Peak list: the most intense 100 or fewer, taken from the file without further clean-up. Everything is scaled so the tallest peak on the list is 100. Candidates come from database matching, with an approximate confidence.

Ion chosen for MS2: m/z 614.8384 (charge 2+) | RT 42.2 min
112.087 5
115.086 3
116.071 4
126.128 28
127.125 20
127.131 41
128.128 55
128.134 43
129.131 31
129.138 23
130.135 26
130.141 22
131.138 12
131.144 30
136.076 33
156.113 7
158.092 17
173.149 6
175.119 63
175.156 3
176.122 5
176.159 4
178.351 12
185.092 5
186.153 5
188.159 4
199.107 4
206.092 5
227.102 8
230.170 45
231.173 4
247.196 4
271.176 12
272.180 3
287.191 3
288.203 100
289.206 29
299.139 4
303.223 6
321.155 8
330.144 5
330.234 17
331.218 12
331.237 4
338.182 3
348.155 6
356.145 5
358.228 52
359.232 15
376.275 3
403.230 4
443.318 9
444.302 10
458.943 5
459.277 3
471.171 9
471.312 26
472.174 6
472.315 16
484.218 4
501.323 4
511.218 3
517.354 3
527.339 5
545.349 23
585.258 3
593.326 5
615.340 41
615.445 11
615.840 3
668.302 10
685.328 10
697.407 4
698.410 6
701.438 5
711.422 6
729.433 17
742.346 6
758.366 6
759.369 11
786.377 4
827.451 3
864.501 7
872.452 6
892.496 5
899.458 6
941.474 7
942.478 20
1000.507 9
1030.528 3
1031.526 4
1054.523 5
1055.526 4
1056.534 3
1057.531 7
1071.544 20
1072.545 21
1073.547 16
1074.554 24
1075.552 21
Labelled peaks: 112.087 imm(R-NH3), 126.128 reporter, 127.125 reporter, 127.131 reporter, 128.128 reporter, 128.134 reporter, 129.131 reporter, 129.138 reporter, 130.135 reporter, 130.141 reporter, 131.138 reporter, 131.144 reporter, 158.092 y1-NH3, 175.119 y1, 176.122 y1 M+1, 230.170 intact tag, 231.173 intact tag M+1, 271.176 y2-NH3, 272.180 y2-NH3 M+1, 288.203 y2, 289.206 y2 M+1, 330.234 a1, 331.237 a1 M+1, 356.145 int PEE, 358.228 b1, 359.232 b1 M+1, 403.230 y3, 443.318 a2, 471.171 int PEED, 471.312 b2, 472.174 int PEED M+1, 472.315 b2 M+1, 697.407 b4, 758.366 y6, 941.474 b6
Interpretation: [TMT6plex]-QLPEEDLR [0.99]
Elemental formula: C50[13C]4H90N13[15N]O18
Calculated monoisotopic mass: 1227.6662 Da
Mass error: -3.2 ppm
Explained intensity: 59%
Residues the ladder does not order: P3-E4
Probably mixed in: [TMT6plex]-TLTPSYYR, 2+, precursor 615.34. Ions: 338.182 y2, 444.302 b2, 545.349 b3, 685.328 y5, 729.433 b5, 786.377 y6, 892.496 b6, 899.458 y7

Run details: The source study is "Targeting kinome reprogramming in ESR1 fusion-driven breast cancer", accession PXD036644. The study covers Homo sapiens and Mus musculus. Recorded for this sample: material: patient-derived xenograft tumor; clinical group: ER-positive breast cancer; fraction: 05. Proteins were proteolysed with trypsin. Setup: LTQ Orbitrap, HCD.